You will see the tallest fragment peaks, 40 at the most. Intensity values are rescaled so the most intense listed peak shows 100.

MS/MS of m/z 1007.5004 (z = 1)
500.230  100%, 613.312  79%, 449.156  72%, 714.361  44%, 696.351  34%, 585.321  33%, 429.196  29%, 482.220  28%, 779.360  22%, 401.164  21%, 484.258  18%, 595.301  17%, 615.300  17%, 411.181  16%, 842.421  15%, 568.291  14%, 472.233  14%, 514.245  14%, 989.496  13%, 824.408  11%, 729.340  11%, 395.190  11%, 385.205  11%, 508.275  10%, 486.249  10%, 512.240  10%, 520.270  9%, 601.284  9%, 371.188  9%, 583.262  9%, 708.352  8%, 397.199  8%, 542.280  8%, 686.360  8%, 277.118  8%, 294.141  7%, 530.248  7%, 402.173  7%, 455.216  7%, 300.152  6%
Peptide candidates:
- EVAEAITQF: 0.99
Mods: none | Molecular formula: C45H70N10O16 | Monoisotopic mass: 1006.4971 Da | Precursor error: -4.0 ppm | Share of listed intensity explained: 64% | Backbone bonds with an ion: 6 of 8 | From protein: Protein phosphatase 1H (PPM1H, Q9ULR3) | Protein positions: 447-455 | Taxon: Homo sapiens | Observed mass: 1006.493 Da | Order taken from the database: E1-A3
Explained peaks:
  294.141 y2
  300.152 b3
  371.188 int(VAEA)
  385.205 int(AEAI)
  395.190 y3
  411.181 b4-H2O
  429.196 b4
  472.233 a5
  482.220 b5-H2O
  500.230 b5
  508.275 y4
  585.321 a6
  595.301 b6-H2O
  613.312 b6
  686.360 a7
  696.351 b7-H2O
  708.352 y6
  714.361 b7
  824.408 b8-H2O
  842.421 b8
  989.496 p-H2O

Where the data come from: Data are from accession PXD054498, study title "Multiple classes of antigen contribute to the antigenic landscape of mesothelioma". Source organism: Homo sapiens. Conditions of this sample: material: pleural effusion cells; clinical group: epithelioid malignant pleural mesothelioma; extract: HLA class I peptides (W6/32 immunoprecipitation). Protease: none. Acquired on Bruker Daltonics timsTOF series.